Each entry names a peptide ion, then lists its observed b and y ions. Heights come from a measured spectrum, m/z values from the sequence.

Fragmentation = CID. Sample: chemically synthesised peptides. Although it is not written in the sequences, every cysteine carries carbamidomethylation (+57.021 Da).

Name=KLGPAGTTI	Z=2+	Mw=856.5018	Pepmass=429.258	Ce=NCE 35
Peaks
mz: 132.102 | rel: 162 | ion: y1
mz: 233.150 | rel: 353 | ion: y2
mz: 234.152 | rel: 29 | ion: b5^2
mz: 242.186 | rel: 235 | ion: b2
mz: 299.208 | rel: 147 | ion: b3
mz: 334.197 | rel: 44 | ion: y3
mz: 363.711 | rel: 132 | ion: b8^2
mz: 391.219 | rel: 59 | ion: y4
mz: 396.261 | rel: 44 | ion: b4
mz: 462.256 | rel: 29 | ion: y5
mz: 467.298 | rel: 294 | ion: b5
mz: 524.319 | rel: 103 | ion: b6
mz: 559.309 | rel: 177 | ion: y6
mz: 616.330 | rel: 515 | ion: y7
mz: 625.367 | rel: 471 | ion: b7
mz: 726.414 | rel: 1000 | ion: b8
//

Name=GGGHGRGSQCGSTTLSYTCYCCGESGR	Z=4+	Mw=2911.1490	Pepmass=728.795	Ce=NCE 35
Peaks
mz: 232.140 | rel: 50 | ion: y2
mz: 319.172 | rel: 220 | ion: y3
mz: 333.137 | rel: 50 | ion: y6^2
mz: 333.657 | rel: 20 | ion: b8^2
mz: 397.686 | rel: 20 | ion: b9^2
mz: 413.153 | rel: 80 | ion: y7^2
mz: 448.215 | rel: 70 | ion: y4
mz: 471.881 | rel: 10 | ion: b15^3
mz: 477.702 | rel: 20 | ion: b10^2
mz: 494.684 | rel: 200 | ion: y8^2
mz: 500.892 | rel: 30 | ion: b16^3
mz: 505.237 | rel: 270 | ion: y5
mz: 506.212 | rel: 60 | ion: b11^2
mz: 522.253 | rel: 20 | ion: b6
mz: 549.728 | rel: 210 | ion: b12^2
mz: 555.246 | rel: 40 | ion: b17^3
mz: 574.700 | rel: 150 | ion: y9^2
mz: 579.275 | rel: 30 | ion: b7
mz: 588.929 | rel: 470 | ion: b18^3
mz: 600.252 | rel: 50 | ion: b13^2
mz: 625.223 | rel: 270 | ion: y10^2
mz: 642.272 | rel: 100 | ion: b19^3
mz: 650.776 | rel: 120 | ion: b14^2
mz: 665.267 | rel: 340 | ion: y6
mz: 666.307 | rel: 120 | ion: b8
mz: 696.627 | rel: 120 | ion: b20^3
mz: 707.318 | rel: 260 | ion: b15^2
mz: 750.271 | rel: 100 | ion: y12^2
mz: 750.834 | rel: 320 | ion: b16^2
mz: 794.365 | rel: 60 | ion: b9
mz: 803.314 | rel: 170 | ion: b22^3
mz: 806.813 | rel: 30 | ion: y13^2
mz: 822.321 | rel: 100 | ion: b23^3
mz: 825.298 | rel: 430 | ion: y7
mz: 832.366 | rel: 360 | ion: b17^2
mz: 849.675 | rel: 30 | ion: y22^3
mz: 857.337 | rel: 30 | ion: y14^2
mz: 865.335 | rel: 1000 | ion: b24^3
mz: 882.890 | rel: 310 | ion: b18^2
mz: 907.861 | rel: 70 | ion: y15^2
mz: 913.353 | rel: 160 | ion: b26^3
mz: 914.369 | rel: 70 | ion: y24^3
mz: 933.376 | rel: 30 | ion: y25^3
mz: 952.383 | rel: 10 | ion: y26^3
mz: 954.396 | rel: 50 | ion: b10
mz: 962.905 | rel: 350 | ion: b19^2
mz: 988.361 | rel: 270 | ion: y8
mz: 1011.417 | rel: 10 | ion: b11
mz: 1044.437 | rel: 250 | ion: b20^2
mz: 1059.903 | rel: 10 | ion: y18^2
mz: 1124.452 | rel: 100 | ion: b21^2
mz: 1148.392 | rel: 160 | ion: y9
mz: 1204.467 | rel: 10 | ion: b22^2
mz: 1249.439 | rel: 70 | ion: y10
//

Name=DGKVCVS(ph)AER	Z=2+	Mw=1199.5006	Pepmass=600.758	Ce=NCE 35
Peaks
mz: 175.119 | rel: 30 | ion: y1
mz: 301.151 | rel: 70 | ion: b3
mz: 304.162 | rel: 20 | ion: y2
mz: 375.199 | rel: 90 | ion: y3
mz: 400.219 | rel: 170 | ion: b4
mz: 401.152 | rel: 70 | ion: y6^2
mz: 450.686 | rel: 20 | ion: y7^2
mz: 513.702 | rel: 80 | ion: b9^2
mz: 514.733 | rel: 100 | ion: y8^2
mz: 542.197 | rel: 1000 | ion: y4
mz: 543.244 | rel: 750 | ion: y9^2
mz: 560.250 | rel: 100 | ion: b5
mz: 641.265 | rel: 40 | ion: y5
mz: 659.318 | rel: 90 | ion: b6
mz: 801.296 | rel: 50 | ion: y6
mz: 826.316 | rel: 20 | ion: b7
mz: 900.365 | rel: 110 | ion: y7
mz: 1026.396 | rel: 40 | ion: b9
//

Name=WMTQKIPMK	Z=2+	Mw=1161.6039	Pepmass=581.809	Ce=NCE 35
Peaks
mz: 244.649 | rel: 94 | ion: y4^2
mz: 278.153 | rel: 62 | ion: y2
mz: 318.127 | rel: 125 | ion: b2
mz: 372.725 | rel: 31 | ion: y6^2
mz: 375.206 | rel: 859 | ion: y3
mz: 419.175 | rel: 78 | ion: b3
mz: 423.249 | rel: 219 | ion: y7^2
mz: 443.236 | rel: 47 | ion: b7^2
mz: 488.290 | rel: 344 | ion: y4
mz: 508.756 | rel: 62 | ion: b8^2
mz: 547.233 | rel: 109 | ion: b4
mz: 616.385 | rel: 141 | ion: y5
mz: 675.328 | rel: 141 | ion: b5
mz: 744.444 | rel: 156 | ion: y6
mz: 788.412 | rel: 641 | ion: b6
mz: 845.491 | rel: 1000 | ion: y7
mz: 885.465 | rel: 31 | ion: b7
mz: 976.532 | rel: 94 | ion: y8
mz: 1016.506 | rel: 172 | ion: b8
//

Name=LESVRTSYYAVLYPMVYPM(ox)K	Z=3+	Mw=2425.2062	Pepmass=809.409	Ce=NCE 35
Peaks
mz: 243.134 | rel: 10 | ion: b2
mz: 293.171 | rel: 20 | ion: b5^2
mz: 294.148 | rel: 40 | ion: y2
mz: 327.170 | rel: 50 | ion: y5^2
mz: 330.166 | rel: 20 | ion: b3
mz: 343.695 | rel: 10 | ion: b6^2
mz: 387.211 | rel: 20 | ion: b7^2
mz: 391.201 | rel: 140 | ion: y3
mz: 392.690 | rel: 20 | ion: y6^2
mz: 429.234 | rel: 10 | ion: b4
mz: 441.217 | rel: 170 | ion: y7^2
mz: 468.743 | rel: 20 | ion: b8^2
mz: 522.748 | rel: 160 | ion: y8^2
mz: 550.275 | rel: 50 | ion: b9^2
mz: 554.264 | rel: 360 | ion: y4
mz: 579.290 | rel: 70 | ion: y9^2
mz: 585.793 | rel: 130 | ion: b10^2
mz: 628.825 | rel: 30 | ion: y10^2
mz: 635.327 | rel: 330 | ion: b11^2
mz: 653.333 | rel: 100 | ion: y5
mz: 664.343 | rel: 60 | ion: y11^2
mz: 686.383 | rel: 50 | ion: b6
mz: 691.869 | rel: 260 | ion: b12^2
mz: 745.875 | rel: 130 | ion: y12^2
mz: 773.415 | rel: 570 | ion: b7
mz: 784.373 | rel: 90 | ion: y6
mz: 821.927 | rel: 30 | ion: b14^2
mz: 827.406 | rel: 10 | ion: y13^2
mz: 870.922 | rel: 40 | ion: y14^2
mz: 881.426 | rel: 1000 | ion: y7
mz: 887.448 | rel: 130 | ion: b15^2
mz: 921.446 | rel: 40 | ion: y15^2
mz: 936.479 | rel: 130 | ion: b8
mz: 999.497 | rel: 40 | ion: y16^2
mz: 1018.514 | rel: 250 | ion: b17^2
mz: 1044.489 | rel: 450 | ion: y8
mz: 1067.040 | rel: 20 | ion: b18^2
mz: 1092.547 | rel: 50 | ion: y18^2
mz: 1099.542 | rel: 50 | ion: b9
mz: 1140.558 | rel: 90 | ion: b19^2
mz: 1157.068 | rel: 30 | ion: y19^2
mz: 1157.573 | rel: 140 | ion: y9
mz: 1170.579 | rel: 70 | ion: b10
mz: 1256.642 | rel: 20 | ion: y10
mz: 1269.647 | rel: 40 | ion: b11
mz: 1327.679 | rel: 30 | ion: y11
mz: 1382.731 | rel: 80 | ion: b12
mz: 1490.742 | rel: 40 | ion: y12
mz: 1545.795 | rel: 40 | ion: b13
//

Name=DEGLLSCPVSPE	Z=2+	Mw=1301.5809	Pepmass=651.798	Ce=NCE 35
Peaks
mz: 245.077 | rel: 530 | ion: b2
mz: 302.098 | rel: 40 | ion: b3
mz: 332.145 | rel: 460 | ion: y3
mz: 415.182 | rel: 100 | ion: b4
mz: 431.214 | rel: 20 | ion: y4
mz: 528.266 | rel: 980 | ion: y5
mz: 615.298 | rel: 410 | ion: b6
mz: 688.297 | rel: 460 | ion: y6
mz: 775.329 | rel: 1000 | ion: y7
mz: 872.382 | rel: 20 | ion: b8
mz: 888.413 | rel: 140 | ion: y8
mz: 971.450 | rel: 800 | ion: b9
mz: 1058.519 | rel: 860 | ion: y10
mz: 1155.535 | rel: 110 | ion: b11
//

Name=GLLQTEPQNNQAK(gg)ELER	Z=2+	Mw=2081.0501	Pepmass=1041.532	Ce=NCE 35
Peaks
mz: 417.246 | rel: 40 | ion: y3
mz: 513.303 | rel: 20 | ion: b5
mz: 546.288 | rel: 90 | ion: y4
mz: 642.346 | rel: 60 | ion: b6
mz: 720.863 | rel: 210 | ion: y11^2
mz: 785.384 | rel: 10 | ion: y12^2
mz: 788.426 | rel: 80 | ion: y5
mz: 835.908 | rel: 50 | ion: y13^2
mz: 859.463 | rel: 90 | ion: y6
mz: 867.457 | rel: 10 | ion: b8
mz: 899.938 | rel: 30 | ion: y14^2
mz: 956.480 | rel: 110 | ion: y15^2
mz: 981.500 | rel: 10 | ion: b9
mz: 987.522 | rel: 60 | ion: y7
mz: 1013.022 | rel: 20 | ion: y16^2
mz: 1095.543 | rel: 10 | ion: b10
mz: 1101.565 | rel: 80 | ion: y8
mz: 1215.608 | rel: 90 | ion: y9
mz: 1223.601 | rel: 20 | ion: b11
mz: 1294.639 | rel: 10 | ion: b12
mz: 1343.666 | rel: 20 | ion: y10
mz: 1440.719 | rel: 1000 | ion: y11
mz: 1536.776 | rel: 60 | ion: b13
mz: 1569.762 | rel: 100 | ion: y12
mz: 1665.819 | rel: 30 | ion: b14
mz: 1670.809 | rel: 80 | ion: y13
mz: 1778.903 | rel: 20 | ion: b15
mz: 1907.946 | rel: 30 | ion: b16
//

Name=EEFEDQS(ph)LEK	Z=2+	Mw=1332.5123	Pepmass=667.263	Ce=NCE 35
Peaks
mz: 259.092 | rel: 120 | ion: b2
mz: 276.155 | rel: 170 | ion: y2
mz: 389.239 | rel: 100 | ion: y3
mz: 406.161 | rel: 60 | ion: b3
mz: 464.687 | rel: 20 | ion: y7^2
mz: 535.203 | rel: 80 | ion: b4
mz: 538.221 | rel: 880 | ion: y8^2
mz: 556.238 | rel: 530 | ion: y4
mz: 602.742 | rel: 30 | ion: y9^2
mz: 650.230 | rel: 190 | ion: b5
mz: 684.296 | rel: 110 | ion: y5
mz: 778.289 | rel: 30 | ion: b6
mz: 799.323 | rel: 1000 | ion: y6
mz: 928.366 | rel: 320 | ion: y7
mz: 1058.371 | rel: 20 | ion: b8
mz: 1075.434 | rel: 340 | ion: y8
mz: 1187.414 | rel: 50 | ion: b9
//

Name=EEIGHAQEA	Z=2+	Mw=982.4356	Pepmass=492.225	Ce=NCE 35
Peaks
mz: 219.098 | rel: 262 | ion: y2
mz: 259.092 | rel: 148 | ion: b2
mz: 278.130 | rel: 16 | ion: y5^2
mz: 319.151 | rel: 115 | ion: b6^2
mz: 347.156 | rel: 49 | ion: y3
mz: 363.182 | rel: 197 | ion: y7^2
mz: 372.177 | rel: 66 | ion: b3
mz: 383.180 | rel: 33 | ion: b7^2
mz: 418.193 | rel: 98 | ion: y4
mz: 427.704 | rel: 33 | ion: y8^2
mz: 429.198 | rel: 16 | ion: b4
mz: 447.701 | rel: 1000 | ion: b8^2
mz: 555.252 | rel: 49 | ion: y5
mz: 566.257 | rel: 16 | ion: b5
mz: 612.274 | rel: 475 | ion: y6
mz: 637.294 | rel: 49 | ion: b6
mz: 725.358 | rel: 262 | ion: y7
mz: 765.353 | rel: 295 | ion: b7
//